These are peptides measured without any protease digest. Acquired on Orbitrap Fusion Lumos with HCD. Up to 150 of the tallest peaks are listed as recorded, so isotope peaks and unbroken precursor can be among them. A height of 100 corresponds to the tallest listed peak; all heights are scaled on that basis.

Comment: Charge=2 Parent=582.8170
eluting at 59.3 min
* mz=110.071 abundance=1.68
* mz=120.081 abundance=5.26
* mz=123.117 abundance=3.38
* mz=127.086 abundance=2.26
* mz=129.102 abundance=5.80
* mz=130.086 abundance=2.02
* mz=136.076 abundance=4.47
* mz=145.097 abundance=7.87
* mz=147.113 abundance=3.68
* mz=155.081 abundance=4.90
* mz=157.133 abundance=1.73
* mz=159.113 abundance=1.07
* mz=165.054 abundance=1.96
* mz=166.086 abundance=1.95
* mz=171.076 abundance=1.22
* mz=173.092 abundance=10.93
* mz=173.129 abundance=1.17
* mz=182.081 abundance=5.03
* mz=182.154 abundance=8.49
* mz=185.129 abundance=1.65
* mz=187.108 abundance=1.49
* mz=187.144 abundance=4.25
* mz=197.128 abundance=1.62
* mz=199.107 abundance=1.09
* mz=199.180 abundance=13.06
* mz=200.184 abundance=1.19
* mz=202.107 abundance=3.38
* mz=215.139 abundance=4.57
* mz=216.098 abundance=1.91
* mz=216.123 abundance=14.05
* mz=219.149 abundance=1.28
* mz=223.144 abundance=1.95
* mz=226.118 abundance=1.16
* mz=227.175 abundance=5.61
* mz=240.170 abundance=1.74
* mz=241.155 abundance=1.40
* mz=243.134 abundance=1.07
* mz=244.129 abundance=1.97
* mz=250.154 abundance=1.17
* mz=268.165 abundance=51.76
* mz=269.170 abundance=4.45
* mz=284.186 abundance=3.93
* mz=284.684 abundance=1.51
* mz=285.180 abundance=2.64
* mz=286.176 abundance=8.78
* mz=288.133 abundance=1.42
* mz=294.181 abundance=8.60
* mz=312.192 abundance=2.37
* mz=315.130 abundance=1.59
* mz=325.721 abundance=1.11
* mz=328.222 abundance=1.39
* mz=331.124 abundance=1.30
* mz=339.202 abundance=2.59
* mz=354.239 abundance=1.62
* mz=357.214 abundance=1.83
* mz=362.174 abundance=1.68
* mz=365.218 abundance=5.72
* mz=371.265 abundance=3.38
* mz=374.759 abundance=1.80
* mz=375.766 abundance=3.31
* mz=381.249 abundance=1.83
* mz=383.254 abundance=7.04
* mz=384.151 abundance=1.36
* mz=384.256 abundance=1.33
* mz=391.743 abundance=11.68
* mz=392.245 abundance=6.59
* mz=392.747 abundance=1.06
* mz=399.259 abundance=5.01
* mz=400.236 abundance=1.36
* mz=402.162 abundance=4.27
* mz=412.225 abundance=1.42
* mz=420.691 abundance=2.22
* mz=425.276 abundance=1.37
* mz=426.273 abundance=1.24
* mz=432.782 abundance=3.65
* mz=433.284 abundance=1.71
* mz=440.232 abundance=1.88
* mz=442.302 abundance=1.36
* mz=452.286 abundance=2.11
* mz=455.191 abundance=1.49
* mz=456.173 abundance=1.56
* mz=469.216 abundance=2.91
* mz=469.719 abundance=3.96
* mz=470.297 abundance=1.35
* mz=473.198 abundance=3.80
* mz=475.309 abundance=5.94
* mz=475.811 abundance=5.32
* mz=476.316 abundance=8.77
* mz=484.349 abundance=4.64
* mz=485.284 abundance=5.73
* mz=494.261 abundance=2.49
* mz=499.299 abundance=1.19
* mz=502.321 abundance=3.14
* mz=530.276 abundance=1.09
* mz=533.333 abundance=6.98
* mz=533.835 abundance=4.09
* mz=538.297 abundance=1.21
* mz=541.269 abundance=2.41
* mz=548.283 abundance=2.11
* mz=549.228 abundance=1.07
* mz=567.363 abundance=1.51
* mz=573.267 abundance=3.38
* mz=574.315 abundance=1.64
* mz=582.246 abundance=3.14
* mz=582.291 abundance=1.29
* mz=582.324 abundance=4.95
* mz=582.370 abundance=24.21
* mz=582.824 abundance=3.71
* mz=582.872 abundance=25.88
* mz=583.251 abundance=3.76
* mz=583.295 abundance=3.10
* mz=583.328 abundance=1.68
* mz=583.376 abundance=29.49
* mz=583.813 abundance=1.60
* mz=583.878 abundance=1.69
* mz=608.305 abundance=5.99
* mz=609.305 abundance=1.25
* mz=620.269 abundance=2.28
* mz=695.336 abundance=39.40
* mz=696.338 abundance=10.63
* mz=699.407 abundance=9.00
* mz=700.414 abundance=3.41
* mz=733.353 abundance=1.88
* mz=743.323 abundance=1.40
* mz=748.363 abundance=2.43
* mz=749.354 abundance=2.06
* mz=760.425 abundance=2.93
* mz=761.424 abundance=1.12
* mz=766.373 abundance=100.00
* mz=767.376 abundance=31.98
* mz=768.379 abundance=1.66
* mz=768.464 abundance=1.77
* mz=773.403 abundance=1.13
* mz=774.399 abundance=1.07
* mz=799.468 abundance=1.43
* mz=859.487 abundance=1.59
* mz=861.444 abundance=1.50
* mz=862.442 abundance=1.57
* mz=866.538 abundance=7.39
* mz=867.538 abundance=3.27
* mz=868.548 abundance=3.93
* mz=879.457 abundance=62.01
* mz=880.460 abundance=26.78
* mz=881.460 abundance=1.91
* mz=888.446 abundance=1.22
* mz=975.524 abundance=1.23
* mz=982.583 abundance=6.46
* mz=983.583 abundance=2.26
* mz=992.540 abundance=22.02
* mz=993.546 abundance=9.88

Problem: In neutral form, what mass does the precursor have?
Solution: 1163.619 Da; that is (m/z − 1.00728) times 2.

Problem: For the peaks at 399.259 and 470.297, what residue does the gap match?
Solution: For a gap of 71.038, the match is alanine (A), with residue mass 71.037.

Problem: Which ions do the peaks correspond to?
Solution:
mz,ion
120.081,immonium F
129.102,y(1)-H2O+
130.086,y(1)-NH3+
145.097,a(2)+
147.113,y(1)+
155.081,b(2)-H2O+
157.133,internal-LA-CO
173.092,b(2)+
185.129,internal-LA
187.144,internal-TL-CO
197.128,internal-TL-H2O
199.180,internal-LL-CO
200.184,internal-LL-CO iso1
215.139,internal-TL
227.175,internal-LL
268.165,b(3)-H2O+
269.170,b(3)-H2O+ iso1
286.176,b(3)+
294.181,y(2)+
315.130,internal-NEA
328.222,internal-TLL
331.124,internal-SNE
365.218,y(3)+
371.265,a(4)+
381.249,b(4)-H2O+
399.259,b(4)+
402.162,internal-ASNE
440.232,y(8)++
442.302,a(5)+
452.286,b(5)-H2O+
470.297,b(5)+
494.261,y(4)+
538.297,y(10)-H2O++
608.305,y(5)+
609.305,y(5)+ iso1
695.336,y(6)+
696.338,y(6)+ iso1
748.363,y(7)-H2O+
749.354,y(7)-NH3+
766.373,y(7)+
767.376,y(7)+ iso1
768.379,y(7)+ iso2
861.444,y(8)-H2O+
862.442,y(8)-H2O+ iso1
879.457,y(8)+
880.460,y(8)+ iso1
881.460,y(8)+ iso2
992.540,y(9)+
993.546,y(9)+ iso1

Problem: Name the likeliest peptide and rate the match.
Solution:
1. ATLLASNEAFK (99%)

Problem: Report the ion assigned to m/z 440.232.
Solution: Ion: y(8)++. m/z: 440.232. Corresponds to the last 8 residues (LASNEAFK), charge 2+.